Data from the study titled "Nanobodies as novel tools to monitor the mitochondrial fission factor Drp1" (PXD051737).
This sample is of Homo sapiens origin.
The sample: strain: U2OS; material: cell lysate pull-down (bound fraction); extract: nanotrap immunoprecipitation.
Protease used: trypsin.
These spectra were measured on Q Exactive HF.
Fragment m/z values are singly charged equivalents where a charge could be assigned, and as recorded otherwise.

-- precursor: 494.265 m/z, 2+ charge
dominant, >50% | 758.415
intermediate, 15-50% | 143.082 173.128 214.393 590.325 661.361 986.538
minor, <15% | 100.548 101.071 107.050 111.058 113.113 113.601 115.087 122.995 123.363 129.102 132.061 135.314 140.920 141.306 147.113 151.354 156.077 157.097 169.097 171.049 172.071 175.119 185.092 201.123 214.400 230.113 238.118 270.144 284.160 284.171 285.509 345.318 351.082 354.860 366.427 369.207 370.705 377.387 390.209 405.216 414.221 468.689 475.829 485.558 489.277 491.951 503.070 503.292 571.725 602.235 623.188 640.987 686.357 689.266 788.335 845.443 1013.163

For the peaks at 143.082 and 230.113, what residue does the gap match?
Gap: 87.031 | Match: serine (S) | Residue mass: 87.032

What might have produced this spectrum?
{"AASPATVQSR": 0.99}

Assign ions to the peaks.
101.07 is immonium Q, 115.09 is a2+, 143.08 is b2+, 157.10 is SP-CO internal, 169.10 is PA internal, 173.13 is TV-CO internal, 175.12 is y1+, 185.09 is SP internal, 201.12 is TV internal, 230.11 is b3+, 270.14 is PAT internal, 370.71 is y7-H2O++, 390.21 is y3+, 414.22 is y8-H2O++, 489.28 is y4+, 590.33 is y5+, 661.36 is y6+, 758.42 is y7+, 845.44 is y8+

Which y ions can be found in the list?
y1, y3, y4, y5, y6, y7 and y8.

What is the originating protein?
Keratin, type I cytoskeletal 23 (KRT23, Q9C075), residues 274 to 283.